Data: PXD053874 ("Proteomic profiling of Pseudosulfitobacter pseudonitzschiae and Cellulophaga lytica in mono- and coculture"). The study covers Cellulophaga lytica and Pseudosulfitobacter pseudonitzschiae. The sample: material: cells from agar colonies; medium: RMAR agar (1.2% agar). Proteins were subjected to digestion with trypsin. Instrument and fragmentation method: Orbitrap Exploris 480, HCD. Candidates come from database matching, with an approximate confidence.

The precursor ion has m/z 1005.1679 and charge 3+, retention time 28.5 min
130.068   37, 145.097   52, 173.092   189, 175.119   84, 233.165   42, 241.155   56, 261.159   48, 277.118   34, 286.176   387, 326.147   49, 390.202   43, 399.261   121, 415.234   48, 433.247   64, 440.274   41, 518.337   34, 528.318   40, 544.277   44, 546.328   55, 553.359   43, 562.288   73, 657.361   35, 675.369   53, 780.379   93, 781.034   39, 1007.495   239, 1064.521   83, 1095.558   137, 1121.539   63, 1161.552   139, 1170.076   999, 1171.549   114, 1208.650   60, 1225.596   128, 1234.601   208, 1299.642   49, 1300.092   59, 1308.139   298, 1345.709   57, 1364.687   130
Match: TAILFEPNNPNEEAQHISYYELHKR
Match confidence: firm, 99%
Not ruled out: none in contention
Calculated monoisotopic mass: 3012.4730 Da
Bonds covered: 14 of 24
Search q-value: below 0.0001
From protein: Acetate--CoA ligase (Celly_1908, F0RCN4)
Position in protein: 80-104
Organism: Cellulophaga lytica
Measured neutral mass: 3012.482 Da
Interpreted peaks: 175.119 y1, 440.274 y3, 553.359 y4, 1095.558 y8, 1208.650 y9, 1345.709 y10, 1007.495 y16++, 1064.521 y17++, 1121.539 y18++, 1170.076 y19++, 1234.601 y20++, 1308.139 y21++, 173.092 b2, 286.176 b3, 399.261 b4, 546.328 b5, 675.369 b6, 1161.552 y19-NH3++, 1225.596 y20-H2O++, 528.318 b5-H2O, 657.361 b6-H2O, 145.097 a2, 518.337 a5, 233.165 int. LF-CO, 261.159 int. LF, 277.118 int. FE, 326.147 int. PNN, 390.202 int. LFE